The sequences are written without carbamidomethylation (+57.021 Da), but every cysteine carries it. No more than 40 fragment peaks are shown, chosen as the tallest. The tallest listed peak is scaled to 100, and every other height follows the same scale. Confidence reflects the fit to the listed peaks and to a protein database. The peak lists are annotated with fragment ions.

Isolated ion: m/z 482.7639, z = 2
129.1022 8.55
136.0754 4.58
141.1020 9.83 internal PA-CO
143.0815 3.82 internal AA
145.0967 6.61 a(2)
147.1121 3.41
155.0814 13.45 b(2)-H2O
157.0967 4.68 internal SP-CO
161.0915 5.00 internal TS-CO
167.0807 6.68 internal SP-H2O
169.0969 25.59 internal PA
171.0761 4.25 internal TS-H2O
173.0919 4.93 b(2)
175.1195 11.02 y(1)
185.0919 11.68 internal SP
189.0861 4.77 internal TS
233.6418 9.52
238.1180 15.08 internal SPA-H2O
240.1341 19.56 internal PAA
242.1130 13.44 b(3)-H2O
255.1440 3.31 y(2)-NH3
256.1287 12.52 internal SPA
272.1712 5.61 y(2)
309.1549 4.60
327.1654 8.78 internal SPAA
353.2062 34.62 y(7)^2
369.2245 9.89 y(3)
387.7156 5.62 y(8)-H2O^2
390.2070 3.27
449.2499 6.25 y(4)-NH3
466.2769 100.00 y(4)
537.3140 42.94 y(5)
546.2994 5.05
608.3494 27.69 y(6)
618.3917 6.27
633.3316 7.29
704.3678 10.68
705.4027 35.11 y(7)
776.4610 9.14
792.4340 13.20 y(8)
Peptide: ATSPAAPPPR - secure
PTMs: none
Mass error: -0.6 ppm
Cleavages seen: 8 of 9
From protein: Synemin (Synm, Q70IV5)
Precursor neutral mass: 963.513 Da
Likely also present: EMASGVNTR (2+, m/z 482.73): 390.2070 y(3) | 546.2994 y(5) | 633.3316 y(6) | 704.3678 y(7)

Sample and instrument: Source organism: Mus musculus. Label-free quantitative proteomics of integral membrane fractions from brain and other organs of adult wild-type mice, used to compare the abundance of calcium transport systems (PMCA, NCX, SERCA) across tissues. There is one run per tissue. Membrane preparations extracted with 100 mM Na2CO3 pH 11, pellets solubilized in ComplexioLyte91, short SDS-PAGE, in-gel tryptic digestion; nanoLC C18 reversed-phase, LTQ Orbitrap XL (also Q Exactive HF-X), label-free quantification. Sample details: genotype: wild type; material: bladder; extract: integral membrane fraction (carbonate-extracted); time: adult. Proteins were cut into peptides with trypsin.